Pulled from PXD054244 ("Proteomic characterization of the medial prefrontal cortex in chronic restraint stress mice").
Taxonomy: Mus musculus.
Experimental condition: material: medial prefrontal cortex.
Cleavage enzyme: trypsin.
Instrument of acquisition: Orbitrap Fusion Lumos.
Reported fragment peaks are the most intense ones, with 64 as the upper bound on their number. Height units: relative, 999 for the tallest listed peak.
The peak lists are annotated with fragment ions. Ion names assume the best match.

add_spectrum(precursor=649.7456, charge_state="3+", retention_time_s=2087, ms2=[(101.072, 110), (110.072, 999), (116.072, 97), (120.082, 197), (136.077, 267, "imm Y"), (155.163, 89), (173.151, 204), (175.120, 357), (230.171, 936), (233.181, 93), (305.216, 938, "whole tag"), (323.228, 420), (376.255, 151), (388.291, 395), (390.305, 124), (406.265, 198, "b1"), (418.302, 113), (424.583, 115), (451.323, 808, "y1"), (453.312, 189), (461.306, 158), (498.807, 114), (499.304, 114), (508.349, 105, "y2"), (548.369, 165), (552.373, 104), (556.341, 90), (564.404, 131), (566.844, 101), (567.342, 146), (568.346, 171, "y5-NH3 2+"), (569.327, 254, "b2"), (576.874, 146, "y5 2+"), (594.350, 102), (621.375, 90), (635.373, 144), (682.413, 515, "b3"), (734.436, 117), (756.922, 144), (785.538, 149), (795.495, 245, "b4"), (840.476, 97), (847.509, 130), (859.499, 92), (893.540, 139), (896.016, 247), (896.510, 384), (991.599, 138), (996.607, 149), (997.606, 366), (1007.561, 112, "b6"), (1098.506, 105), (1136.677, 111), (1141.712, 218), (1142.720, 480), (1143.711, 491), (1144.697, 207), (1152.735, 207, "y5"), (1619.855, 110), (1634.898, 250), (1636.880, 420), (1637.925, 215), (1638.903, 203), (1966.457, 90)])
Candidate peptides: {"[TMTpro]-TYLLPDK[TMTpro]GK[TMTpro]": 0.99}
Molecular formula: C72[13C]21H154N14[15N]6O23
Calculated monoisotopic mass: 1946.2022 Da
Mass error: +6.5 ppm
Cleavages seen: 7 of 8
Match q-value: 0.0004
Protein: Synaptotagmin-like protein 2 (Sytl2, Q99N50)
Residues: 687-695
Protein's organism: Mus musculus
Observed mass: 1946.215 Da